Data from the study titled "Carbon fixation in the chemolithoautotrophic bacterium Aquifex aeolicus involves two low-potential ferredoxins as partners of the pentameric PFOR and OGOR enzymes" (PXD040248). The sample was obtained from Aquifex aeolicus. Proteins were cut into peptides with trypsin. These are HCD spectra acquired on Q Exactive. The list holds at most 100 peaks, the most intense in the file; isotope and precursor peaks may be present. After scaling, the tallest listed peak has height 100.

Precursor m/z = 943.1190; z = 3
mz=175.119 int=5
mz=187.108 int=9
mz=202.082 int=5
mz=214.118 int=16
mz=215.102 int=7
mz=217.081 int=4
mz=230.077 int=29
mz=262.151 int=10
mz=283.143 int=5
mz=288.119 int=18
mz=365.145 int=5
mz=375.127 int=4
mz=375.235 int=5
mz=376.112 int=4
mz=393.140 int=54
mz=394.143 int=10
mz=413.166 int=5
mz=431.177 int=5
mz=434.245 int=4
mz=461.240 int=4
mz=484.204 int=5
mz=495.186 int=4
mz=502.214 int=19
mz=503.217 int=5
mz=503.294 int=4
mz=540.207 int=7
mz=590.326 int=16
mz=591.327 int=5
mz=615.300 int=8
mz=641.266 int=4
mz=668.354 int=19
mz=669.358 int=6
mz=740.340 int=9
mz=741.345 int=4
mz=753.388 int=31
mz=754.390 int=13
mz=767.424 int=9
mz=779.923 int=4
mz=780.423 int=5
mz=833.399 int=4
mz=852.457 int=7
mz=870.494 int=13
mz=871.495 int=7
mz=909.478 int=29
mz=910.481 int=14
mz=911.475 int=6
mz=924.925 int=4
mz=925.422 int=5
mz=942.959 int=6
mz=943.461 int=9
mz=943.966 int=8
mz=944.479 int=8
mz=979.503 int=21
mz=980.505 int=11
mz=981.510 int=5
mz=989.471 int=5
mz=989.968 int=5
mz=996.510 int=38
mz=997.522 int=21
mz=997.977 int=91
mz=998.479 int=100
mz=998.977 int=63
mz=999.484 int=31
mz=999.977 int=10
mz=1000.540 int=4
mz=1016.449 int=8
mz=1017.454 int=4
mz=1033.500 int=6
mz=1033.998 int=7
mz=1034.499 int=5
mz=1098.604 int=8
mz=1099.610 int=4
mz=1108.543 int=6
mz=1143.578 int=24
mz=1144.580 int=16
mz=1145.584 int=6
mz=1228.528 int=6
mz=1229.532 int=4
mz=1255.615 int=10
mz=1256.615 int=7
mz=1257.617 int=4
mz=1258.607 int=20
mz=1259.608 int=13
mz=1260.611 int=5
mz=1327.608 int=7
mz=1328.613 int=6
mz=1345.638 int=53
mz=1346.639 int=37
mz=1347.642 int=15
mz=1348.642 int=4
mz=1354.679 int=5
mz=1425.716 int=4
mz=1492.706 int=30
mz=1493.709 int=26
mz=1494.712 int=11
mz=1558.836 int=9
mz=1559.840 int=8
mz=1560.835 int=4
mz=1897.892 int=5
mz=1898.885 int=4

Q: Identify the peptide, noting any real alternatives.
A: DVSEAIFAPPNC(cam)TAVFEPDVPHMGVK
P(correct): 0.99

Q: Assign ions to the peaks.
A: a2 = 187.108, b2 = 215.102, int. SEA = 288.119, b4-H2O = 413.166, b4 = 431.177, y4 = 434.245, int. EAIF = 461.240, b5-H2O = 484.204, b5 = 502.214, b5 13C = 503.217, b6 = 615.300, int. PPNC(cam)TA = 641.266, y6 = 668.354, y6 13C = 669.358, y7 = 767.424, b8 = 833.399, y9 = 979.503, y9 13C = 980.505, y9 13C2 = 981.510, y18-NH3++ = 989.471, y18-NH3++ 13C = 989.968, y18++ = 997.977, y18++ 13C = 998.479, y18++ 13C2 = 998.977, y18++ 13C3 = 999.484, y19++ = 1033.500, y19++ 13C = 1033.998, y19++ 13C2 = 1034.499, y10 = 1108.543, y11 = 1255.615, y11 13C = 1256.615, y11 13C2 = 1257.617, y12 = 1354.679, y13 = 1425.716, y17 = 1897.892, y17 13C = 1898.885

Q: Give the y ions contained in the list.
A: y4, y6, y7, y9, y10, y11, y12, y13, y17, y18 and y19.